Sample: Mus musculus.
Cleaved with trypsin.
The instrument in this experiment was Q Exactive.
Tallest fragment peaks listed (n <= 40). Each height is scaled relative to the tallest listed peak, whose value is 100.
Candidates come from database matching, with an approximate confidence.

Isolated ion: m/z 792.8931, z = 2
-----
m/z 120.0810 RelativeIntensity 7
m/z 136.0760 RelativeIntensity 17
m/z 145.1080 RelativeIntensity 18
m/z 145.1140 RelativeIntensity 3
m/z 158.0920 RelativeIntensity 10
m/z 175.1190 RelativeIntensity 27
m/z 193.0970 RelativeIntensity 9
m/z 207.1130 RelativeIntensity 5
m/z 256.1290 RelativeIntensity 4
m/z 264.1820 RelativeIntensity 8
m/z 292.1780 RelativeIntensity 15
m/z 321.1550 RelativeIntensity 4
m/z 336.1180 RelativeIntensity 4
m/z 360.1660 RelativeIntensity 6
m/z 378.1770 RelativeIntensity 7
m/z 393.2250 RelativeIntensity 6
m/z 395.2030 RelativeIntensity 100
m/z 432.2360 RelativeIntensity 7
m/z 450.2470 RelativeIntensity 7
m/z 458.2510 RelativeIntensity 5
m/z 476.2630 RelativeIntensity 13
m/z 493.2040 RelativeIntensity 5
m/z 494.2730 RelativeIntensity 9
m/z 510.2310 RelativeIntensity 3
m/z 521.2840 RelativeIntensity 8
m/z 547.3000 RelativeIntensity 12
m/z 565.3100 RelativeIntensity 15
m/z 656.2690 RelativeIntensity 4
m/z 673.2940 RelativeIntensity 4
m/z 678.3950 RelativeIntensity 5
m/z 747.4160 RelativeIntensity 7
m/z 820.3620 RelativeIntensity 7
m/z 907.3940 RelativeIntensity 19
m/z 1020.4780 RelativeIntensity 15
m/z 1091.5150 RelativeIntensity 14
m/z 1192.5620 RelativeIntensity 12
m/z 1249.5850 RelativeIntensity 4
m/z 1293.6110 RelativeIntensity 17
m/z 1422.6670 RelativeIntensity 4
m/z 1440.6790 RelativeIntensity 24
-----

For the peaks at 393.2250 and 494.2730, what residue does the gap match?
That is a gap of 101.0480, so it matches threonine (T) (residue mass 101.0477).

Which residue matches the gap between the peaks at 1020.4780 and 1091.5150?
Delta = 71.0370; match: alanine (A) (residue mass 71.0371).

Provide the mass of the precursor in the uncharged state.
It comes to 1583.772 Da, via (m/z − 1.00728) × 2.

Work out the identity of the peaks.
y1 +R 175.1190, y3 +GY 395.2030, y4 +D 510.2310, y5 +Y 673.2940, y6 +F 820.3620, y7 +S 907.3940, y8 +L 1020.4780, y9 +A 1091.5150, y10 +T 1192.5620, y11 +T 1293.6110, b1 +[iTRAQ4plex]-F 292.1780, b2 +T 393.2250, b3 +T 494.2730, b4 +A 565.3100, b5 +L 678.3950, y1-NH3 158.0920, y2-NH3 321.1550, y3-NH3 378.1770, y4-NH3 493.2040, y5-NH3 656.2690, b3-H2O 476.2630, b4-H2O 547.3000, b6-H2O 747.4160, a1 264.1820, int(YDG) 336.1180, F immonium 120.0810, Y immonium 136.0760, tag ion 145.1080

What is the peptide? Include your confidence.
[iTRAQ4plex]-FTTALSFYDGYR
Match probability: 0.99

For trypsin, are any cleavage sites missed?
None.

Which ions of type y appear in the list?
y1, y3, y4, y5, y6, y7, y8, y9, y10 and y11.